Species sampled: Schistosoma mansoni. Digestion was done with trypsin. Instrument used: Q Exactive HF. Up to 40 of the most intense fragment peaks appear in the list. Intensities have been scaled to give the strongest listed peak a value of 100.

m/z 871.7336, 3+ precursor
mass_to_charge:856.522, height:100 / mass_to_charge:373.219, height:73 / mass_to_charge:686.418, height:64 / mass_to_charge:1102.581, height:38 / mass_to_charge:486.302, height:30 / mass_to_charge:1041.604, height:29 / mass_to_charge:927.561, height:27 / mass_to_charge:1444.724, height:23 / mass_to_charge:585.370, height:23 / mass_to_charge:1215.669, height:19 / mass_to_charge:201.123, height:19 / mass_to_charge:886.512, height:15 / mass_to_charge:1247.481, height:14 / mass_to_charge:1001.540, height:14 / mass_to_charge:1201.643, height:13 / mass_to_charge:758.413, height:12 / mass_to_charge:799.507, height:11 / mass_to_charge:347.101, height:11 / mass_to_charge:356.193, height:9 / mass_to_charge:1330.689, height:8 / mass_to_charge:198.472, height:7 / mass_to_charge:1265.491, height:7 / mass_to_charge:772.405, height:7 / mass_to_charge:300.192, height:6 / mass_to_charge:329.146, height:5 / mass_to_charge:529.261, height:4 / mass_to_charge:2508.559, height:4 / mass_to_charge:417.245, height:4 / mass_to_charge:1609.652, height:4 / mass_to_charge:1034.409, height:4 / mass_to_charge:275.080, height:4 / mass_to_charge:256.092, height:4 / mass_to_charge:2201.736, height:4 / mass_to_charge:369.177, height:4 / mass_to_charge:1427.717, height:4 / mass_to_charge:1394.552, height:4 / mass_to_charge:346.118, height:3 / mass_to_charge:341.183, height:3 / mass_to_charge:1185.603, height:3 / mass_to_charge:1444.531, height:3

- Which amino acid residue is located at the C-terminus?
  Arginine [R].

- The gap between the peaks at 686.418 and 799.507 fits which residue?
  The peaks are 113.089 apart, matching leucine or isoleucine (L/I) with residue mass 113.084.

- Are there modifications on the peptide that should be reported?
  Yes. Modification entry: carbamidomethylation on C3 and carbamidomethylation on C14.

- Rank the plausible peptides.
  ADC[Carbamidomethyl]LDKSDEGSSFC[Carbamidomethyl]NAGLTVIPTR - secure

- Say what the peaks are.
  275.080 → internal-C[Carbamidomethyl]N
346.118 → internal-C[Carbamidomethyl]NA
347.101 → b3
356.193 → y3-NH3
373.219 → y3
486.302 → y4
585.370 → y5
686.418 → y6
799.507 → y7
856.522 → y8
927.561 → y9
1034.409 → b9
1041.604 → y10
1201.643 → y11
1247.481 → b12-H2O
1265.491 → b12
1330.689 → y12-H2O
1394.552 → b13-H2O
Likely also present: SLVNDLTDKNNLLER, 2+, precursor 872.46. Ions: b2 201.123, b3 300.192, y3 417.245, b5 529.261, y6 758.413, y7 886.512, y8 1001.540, y9 1102.581, y10 1215.669